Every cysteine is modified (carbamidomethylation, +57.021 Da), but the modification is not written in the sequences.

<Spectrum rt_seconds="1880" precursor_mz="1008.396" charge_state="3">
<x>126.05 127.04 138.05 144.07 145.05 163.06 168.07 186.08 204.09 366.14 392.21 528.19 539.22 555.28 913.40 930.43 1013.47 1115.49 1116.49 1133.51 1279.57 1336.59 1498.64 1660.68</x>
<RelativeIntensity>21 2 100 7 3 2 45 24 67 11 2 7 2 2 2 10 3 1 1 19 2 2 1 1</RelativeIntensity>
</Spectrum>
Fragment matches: 392.21 [y4] | 555.28 [y5 +Y] | 539.22 [b4] | 138.05 [HexNAc fragment] | 144.07 [HexNAc fragment] | 168.07 [HexNAc-2H2O] | 186.08 [HexNAc-H2O] | 204.09 [HexNAc] | 366.14 [HexHexNAc] | 528.19 [Hex2HexNAc] | 930.43 [Y0] | 1133.51 [Y1] | 1279.57 [Y1+Fuc] | 1336.59 [Y2] | 1498.64 [Y3] | 1660.68 [Y4]
Call: NFN[+2092.7452]YSASK [fairly confident, 90%]
Molecular formula: C121H191N15O73
Theoretical neutral mass: 3022.1695 Da
Matched intensity: 90%
Cleavages seen: 2 of 7

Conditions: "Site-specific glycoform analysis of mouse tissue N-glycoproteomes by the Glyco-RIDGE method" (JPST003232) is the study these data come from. Sample organism: Mus musculus. The sample: material: pancreas. Proteins were cut into peptides with trypsin. MS instrument: LTQ Orbitrap Velos.